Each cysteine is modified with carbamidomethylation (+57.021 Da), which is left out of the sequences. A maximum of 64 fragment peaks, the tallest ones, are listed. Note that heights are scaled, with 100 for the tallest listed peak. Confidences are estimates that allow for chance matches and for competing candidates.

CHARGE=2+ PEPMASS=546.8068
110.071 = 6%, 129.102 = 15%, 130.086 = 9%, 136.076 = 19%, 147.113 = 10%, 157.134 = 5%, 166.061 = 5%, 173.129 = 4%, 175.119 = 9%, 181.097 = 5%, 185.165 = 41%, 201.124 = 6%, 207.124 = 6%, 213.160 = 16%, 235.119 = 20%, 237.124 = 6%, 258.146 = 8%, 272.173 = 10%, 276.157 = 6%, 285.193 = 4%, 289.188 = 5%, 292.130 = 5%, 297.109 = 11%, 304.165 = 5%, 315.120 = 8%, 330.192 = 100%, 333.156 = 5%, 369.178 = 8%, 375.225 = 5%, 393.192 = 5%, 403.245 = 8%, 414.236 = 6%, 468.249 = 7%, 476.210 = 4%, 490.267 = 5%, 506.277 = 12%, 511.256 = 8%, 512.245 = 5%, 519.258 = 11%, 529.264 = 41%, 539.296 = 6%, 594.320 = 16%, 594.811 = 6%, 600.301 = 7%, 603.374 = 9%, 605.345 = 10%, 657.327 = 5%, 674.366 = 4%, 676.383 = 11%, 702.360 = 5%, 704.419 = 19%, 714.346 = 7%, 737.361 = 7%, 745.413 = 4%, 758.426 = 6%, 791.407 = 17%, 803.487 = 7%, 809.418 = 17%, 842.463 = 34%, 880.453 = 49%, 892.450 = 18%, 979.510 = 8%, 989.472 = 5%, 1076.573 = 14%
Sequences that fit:
1. LVASQSAFAAK	99%
Precursor error: +1.4 ppm; Share of listed intensity explained: 29%; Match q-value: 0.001; Source protein: ESAT-6-like protein EsxG (esxG, O53692); Position in protein: 11-21; Organism: Mycobacterium tuberculosis; Order not fixed by the main ion series: S4-Q5, S6-F8
Matched peaks: 129.102 [y1-18], 130.086 [y1-17], 147.113 [y1], 185.165 [a2], 201.124 [y2-17], 213.160 [b2], 258.146 [int VAS], 289.188 [y3], 490.267 [y10^2], 594.320 [y6], 791.407 [y8-18], 809.418 [y8], 880.453 [y9], 979.510 [y10]

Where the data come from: The sample derives from Mycobacterium tuberculosis H37Rv. The proteins were cleaved with trypsin. The mass spectrometer used for acquisition was Orbitrap Eclipse.